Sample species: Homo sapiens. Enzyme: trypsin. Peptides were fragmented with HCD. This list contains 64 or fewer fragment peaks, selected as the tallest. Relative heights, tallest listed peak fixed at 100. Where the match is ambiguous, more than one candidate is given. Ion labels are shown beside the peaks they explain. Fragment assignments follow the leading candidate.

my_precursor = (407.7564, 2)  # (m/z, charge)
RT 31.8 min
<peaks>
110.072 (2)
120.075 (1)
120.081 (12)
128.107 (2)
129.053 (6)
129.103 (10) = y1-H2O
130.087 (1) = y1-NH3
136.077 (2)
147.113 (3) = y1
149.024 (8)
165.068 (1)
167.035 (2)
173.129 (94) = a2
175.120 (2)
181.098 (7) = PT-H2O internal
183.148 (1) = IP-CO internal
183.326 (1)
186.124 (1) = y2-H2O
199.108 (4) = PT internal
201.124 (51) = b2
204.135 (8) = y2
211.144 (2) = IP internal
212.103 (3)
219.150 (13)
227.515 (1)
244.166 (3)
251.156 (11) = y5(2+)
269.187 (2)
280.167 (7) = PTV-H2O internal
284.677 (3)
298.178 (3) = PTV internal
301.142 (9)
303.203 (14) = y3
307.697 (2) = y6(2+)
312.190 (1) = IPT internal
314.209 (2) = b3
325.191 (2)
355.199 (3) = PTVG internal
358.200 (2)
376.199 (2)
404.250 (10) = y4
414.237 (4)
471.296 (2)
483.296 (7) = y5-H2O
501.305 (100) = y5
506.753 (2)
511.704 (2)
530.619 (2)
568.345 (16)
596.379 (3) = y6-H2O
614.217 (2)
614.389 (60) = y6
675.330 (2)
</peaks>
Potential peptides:
- SIIPTVGK: 99%
Modified residues: none; Measured neutral mass: 813.498 Da; Residues the ladder does not order: S1-I2